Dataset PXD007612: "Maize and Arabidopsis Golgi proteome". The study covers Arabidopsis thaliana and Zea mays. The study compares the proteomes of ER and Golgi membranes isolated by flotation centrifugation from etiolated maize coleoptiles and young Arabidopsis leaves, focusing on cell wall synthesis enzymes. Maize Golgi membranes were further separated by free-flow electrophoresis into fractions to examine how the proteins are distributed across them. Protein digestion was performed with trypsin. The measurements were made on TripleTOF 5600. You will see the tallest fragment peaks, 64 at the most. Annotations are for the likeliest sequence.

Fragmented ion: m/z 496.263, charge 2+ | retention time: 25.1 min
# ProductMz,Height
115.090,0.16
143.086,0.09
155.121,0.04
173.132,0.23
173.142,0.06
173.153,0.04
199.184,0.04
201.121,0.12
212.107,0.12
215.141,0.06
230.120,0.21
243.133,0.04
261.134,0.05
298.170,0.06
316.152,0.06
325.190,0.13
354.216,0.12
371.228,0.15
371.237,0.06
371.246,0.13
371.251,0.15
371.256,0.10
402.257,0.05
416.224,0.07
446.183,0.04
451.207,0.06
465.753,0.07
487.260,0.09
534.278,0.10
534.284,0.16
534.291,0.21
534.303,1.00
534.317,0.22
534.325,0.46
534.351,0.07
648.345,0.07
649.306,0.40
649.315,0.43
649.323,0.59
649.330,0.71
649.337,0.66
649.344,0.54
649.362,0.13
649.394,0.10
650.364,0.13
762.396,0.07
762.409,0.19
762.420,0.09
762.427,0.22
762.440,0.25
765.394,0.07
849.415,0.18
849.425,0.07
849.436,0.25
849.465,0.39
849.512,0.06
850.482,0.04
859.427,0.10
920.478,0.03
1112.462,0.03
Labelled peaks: 371.237: y(3)+ | 534.303: y(4)+ | 649.330: y(5)+ | 762.420: y(6)+ | 849.436: y(7)+ | 920.478: y(8)+ | 143.086: b(2)+ | 230.120: b(3)+ | 354.216: y(3)-NH3+ | 316.152: y(5)-H2O++ | 416.224: y(7)-H2O++ | 212.107: b(3)-H2O+ | 325.190: b(4)-H2O+ | 115.090: a(2)+ | 487.260: prec-H2O++
Assignment: AASIDYPVR, probability 90%
Modified residues: none
Calculated mass: 990.5134 Da
Bond coverage: 6 of 8
Precursor neutral mass: 990.511 Da